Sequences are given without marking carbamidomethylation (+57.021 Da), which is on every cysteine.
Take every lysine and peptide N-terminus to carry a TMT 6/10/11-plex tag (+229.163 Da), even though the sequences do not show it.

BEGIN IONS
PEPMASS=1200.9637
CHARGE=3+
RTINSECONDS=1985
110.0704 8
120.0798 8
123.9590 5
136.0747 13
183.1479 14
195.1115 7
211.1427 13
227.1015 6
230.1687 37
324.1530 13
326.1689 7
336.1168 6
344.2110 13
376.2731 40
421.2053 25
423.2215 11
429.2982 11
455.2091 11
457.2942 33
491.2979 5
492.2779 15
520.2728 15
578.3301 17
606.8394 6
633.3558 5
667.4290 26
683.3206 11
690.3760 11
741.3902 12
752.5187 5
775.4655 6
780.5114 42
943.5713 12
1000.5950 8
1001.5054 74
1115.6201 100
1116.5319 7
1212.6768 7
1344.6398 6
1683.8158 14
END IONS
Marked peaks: 136.0747 -> Y immonium, 183.1479 -> int. LP-CO, 195.1115 -> int. PP, 211.1427 -> int. LP, 227.1015 -> int. PE, 230.1687 -> tag ion, 324.1530 -> int. PPE, 326.1689 -> int. PEV, 336.1168 -> int. YGD, 344.2110 -> b1, 376.2731 -> y1, 421.2053 -> int. PPPE, 423.2215 -> int. PPEV, 429.2982 -> a2, 455.2091 -> int. PLED, 457.2942 -> b2, 491.2979 -> y2, 520.2728 -> int. PPPEV, 578.3301 -> y3, 633.3558 -> int. PPPEVI, 667.4290 -> b4, 683.3206 -> int. PLEDLD, 741.3902 -> y4, 752.5187 -> a5, 780.5114 -> b5, 943.5713 -> b6, 1000.5950 -> b7, 1001.5054 -> y6, 1115.6201 -> b8, 1116.5319 -> y7, 1212.6768 -> b9, 1344.6398 -> y9, 1683.8158 -> y12
Proposed sequence: NLPLIYGDPPPEVIGIPLEDLDPYYSDK
Estimated probability: 0.99
Mods: only the fixed ones | Formula: C163[13C]8H260N32[15N]2O50 | Theoretical neutral mass: 3599.9057 Da | Precursor mass error: -10.1 ppm | Bond coverage: 16 of 27 | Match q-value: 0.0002 | Measured neutral mass: 3599.869 Da

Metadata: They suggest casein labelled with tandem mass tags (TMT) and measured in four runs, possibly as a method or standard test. Proteolytic enzyme: trypsin. Fragmentation = HCD.